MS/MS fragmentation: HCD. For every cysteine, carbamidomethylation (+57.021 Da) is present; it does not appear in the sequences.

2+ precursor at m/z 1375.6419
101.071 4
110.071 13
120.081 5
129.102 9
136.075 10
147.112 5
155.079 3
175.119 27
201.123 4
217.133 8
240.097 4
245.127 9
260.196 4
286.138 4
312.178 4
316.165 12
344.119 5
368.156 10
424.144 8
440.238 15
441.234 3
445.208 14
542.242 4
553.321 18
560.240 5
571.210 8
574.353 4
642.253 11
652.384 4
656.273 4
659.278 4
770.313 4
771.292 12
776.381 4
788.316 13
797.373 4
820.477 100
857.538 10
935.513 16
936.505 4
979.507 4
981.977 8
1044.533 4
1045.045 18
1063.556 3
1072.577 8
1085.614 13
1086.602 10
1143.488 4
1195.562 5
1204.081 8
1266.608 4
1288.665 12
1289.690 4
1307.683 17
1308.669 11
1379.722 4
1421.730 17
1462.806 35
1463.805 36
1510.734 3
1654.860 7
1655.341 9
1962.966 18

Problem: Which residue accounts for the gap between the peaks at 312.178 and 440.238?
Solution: Difference 128.060, in line with glutamine (Q) (residue mass 128.059).

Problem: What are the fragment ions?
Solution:
820.477 y7
175.119 y1
1962.966 y17
553.321 y4
1307.683 y11
1421.730 y12
935.513 y8
440.238 y3
445.208 internal-PFAE
110.071 H immonium
788.316 b8
771.292 b8-NH3
316.165 internal-PFA
642.253 b7-NH3
245.127 internal-PF
424.144 b5-NH3
1204.081 y21++
981.977 y17++
217.133 internal-PF-CO
571.210 b6-NH3
120.081 F immonium
344.119 b4
1195.562 y21-NH3++
1289.690 y11-H2O
101.071 Q immonium
659.278 b7
312.178 y2
542.242 internal-PSELD
770.313 b8-H2O
652.384 y5
1063.556 y9

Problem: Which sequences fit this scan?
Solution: DGGNPFAEPSELDNPFQDPAVIQHR
Estimated confidence: 99%

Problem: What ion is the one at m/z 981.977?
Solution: The annotation at m/z 981.977 is y17++, which stands for the last 17 residues (PSELDNPFQDPAVIQHR), charge 2+.